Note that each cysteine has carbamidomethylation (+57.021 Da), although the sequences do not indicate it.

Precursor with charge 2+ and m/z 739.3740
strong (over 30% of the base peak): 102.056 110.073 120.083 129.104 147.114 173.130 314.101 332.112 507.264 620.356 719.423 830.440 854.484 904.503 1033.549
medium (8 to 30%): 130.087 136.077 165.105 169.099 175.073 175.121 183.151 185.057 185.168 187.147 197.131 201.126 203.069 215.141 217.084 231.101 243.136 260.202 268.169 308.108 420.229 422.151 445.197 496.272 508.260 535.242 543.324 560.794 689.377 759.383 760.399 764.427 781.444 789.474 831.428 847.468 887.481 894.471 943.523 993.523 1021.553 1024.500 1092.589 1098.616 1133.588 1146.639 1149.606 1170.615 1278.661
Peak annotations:
  102.056 immonium E
  129.104 y1-H2O
  130.087 y1-NH3
  147.114 y1
  173.130 int(IS-CO)
  175.073 a2
  185.057 b2-H2O
  201.126 int(IS)
  203.069 b2
  215.141 int(EL-CO)
  217.084 int(SE)
  243.136 int(EL)
  260.202 y2
  314.101 b3-H2O
  332.112 b3
  420.229 y3
  445.197 b4
  507.264 y4
  508.260 y9-H2O^2
  620.356 y5
  719.423 y6
  830.440 y7-NH3
  847.468 y7
  887.481 y8-NH3
  904.503 y8
  1033.549 y9
  1146.639 y10
First choice: DSELEGQVISCLK
ID confidence: 0.99
Runners-up: none
Modifications: only the fixed ones; Calculated monoisotopic mass: 1476.7130 Da; Error: +13.8 ppm; Backbone bonds with an ion: 11 of 12; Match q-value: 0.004; Source protein: Golgi apparatus protein 1 (GLG1, Q92896); Protein positions: 960-972; Taxon: Homo sapiens

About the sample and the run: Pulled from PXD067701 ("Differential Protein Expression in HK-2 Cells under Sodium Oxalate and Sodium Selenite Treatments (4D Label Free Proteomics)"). Sampled organism(s): Homo sapiens. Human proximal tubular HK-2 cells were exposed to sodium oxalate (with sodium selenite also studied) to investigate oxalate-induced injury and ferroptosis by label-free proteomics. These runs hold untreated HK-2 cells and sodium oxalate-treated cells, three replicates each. Sample details: strain: HK-2; material: cells. The peptides come from proteins digested with trypsin. Run on Q Exactive, fragmented with HCD.